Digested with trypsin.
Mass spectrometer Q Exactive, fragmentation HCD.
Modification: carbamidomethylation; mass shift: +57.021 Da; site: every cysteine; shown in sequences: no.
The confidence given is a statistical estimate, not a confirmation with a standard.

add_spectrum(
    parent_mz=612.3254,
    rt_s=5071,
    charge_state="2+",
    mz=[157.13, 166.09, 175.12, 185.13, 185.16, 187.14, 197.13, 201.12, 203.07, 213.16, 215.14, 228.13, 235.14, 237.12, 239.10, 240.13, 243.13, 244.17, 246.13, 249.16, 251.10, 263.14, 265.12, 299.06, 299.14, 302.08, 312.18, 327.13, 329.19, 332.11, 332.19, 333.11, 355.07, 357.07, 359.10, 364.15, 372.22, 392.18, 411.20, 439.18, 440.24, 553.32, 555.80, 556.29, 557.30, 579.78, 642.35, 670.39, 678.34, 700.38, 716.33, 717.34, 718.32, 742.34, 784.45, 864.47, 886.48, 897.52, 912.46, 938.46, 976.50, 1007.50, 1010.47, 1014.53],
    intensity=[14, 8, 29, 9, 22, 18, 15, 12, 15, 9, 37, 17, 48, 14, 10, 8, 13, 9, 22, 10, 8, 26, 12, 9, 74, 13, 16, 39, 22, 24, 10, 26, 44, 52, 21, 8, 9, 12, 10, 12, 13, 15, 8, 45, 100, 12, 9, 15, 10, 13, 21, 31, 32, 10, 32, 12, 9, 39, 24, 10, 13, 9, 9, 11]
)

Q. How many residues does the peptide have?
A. Number of residues: 10.

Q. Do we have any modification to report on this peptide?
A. Modifications to report: none.

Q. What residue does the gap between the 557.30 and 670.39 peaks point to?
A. Peak-to-peak difference 113.09; matches leucine or isoleucine (L/I), residue mass 113.08.

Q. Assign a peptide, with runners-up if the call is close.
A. YYINIPQGQK - secure

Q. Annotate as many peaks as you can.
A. a2 at 299.14 | b2 at 327.13 | y3 at 332.19 | y5 at 557.30 | y6 at 670.39 | y8 at 897.52